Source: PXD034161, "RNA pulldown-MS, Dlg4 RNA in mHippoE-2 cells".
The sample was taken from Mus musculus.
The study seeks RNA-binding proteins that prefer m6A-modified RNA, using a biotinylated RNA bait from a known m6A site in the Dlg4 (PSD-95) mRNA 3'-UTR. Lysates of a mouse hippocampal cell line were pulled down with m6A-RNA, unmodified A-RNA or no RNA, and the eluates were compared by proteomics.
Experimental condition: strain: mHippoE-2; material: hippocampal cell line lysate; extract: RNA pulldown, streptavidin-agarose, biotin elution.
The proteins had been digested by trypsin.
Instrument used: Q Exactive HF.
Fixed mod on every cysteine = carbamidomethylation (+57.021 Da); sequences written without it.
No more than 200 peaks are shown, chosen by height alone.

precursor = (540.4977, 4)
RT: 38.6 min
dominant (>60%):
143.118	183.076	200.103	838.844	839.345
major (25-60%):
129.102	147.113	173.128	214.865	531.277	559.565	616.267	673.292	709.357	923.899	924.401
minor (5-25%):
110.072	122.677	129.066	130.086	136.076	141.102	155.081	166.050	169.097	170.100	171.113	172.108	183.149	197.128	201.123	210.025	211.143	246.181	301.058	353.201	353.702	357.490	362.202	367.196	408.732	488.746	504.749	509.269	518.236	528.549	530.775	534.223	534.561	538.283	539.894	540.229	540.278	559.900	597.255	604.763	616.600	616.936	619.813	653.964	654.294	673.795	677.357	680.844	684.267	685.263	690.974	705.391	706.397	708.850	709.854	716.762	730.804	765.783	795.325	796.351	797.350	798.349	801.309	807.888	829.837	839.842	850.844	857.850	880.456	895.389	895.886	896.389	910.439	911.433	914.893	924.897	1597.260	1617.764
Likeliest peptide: AQLGISEDHCEGEDRSEVK, 99%
Calculated monoisotopic mass: 2157.9597 Da | Intensity explained: 60% | Source protein: Cytospin-A (Specc1l, Q2KN98) | Protein's organism: Mus musculus | Order not shown by the fragments: A1-Q2, C10-E13, D14-E17
Fragment annotation: 200.103 b2 | 838.844 y14^2+ | 183.076 b2-NH3 | 143.118 LG-CO internal | 839.345 y14^2+ M+1 | 923.899 y16^2+ | 129.102 y1-H2O | 173.128 IS-CO internal | 924.401 y16^2+ M+1 | 147.113 y1 | 559.565 y14^3+ | 616.267 y16^3+ | 673.292 y11^2+ | 616.936 y16^3+ M+2 | 171.113 LG internal | 246.181 y2 | 559.900 y14^3+ M+1 | 839.842 y14^2+ M+2 | 673.795 y11^2+ M+1 | 616.600 y16^3+ M+1 | 130.086 y1-NH3 | 172.108 a2 | 795.325 y13^2+ | 914.893 y16-H2O^2+ | 604.763 y10^2+ | 730.804 y12^2+ | 201.123 IS internal | 896.389 y15^2+ M+2 | 895.886 y15^2+ M+1 | 110.072 imm H | 829.837 y14-H2O^2+ | 924.897 y16^2+ M+2 | 653.964 y17^3+ | 895.389 y15^2+ | 597.255 y15^3+ | 654.294 y17^3+ M+1 | 367.196 y6^2+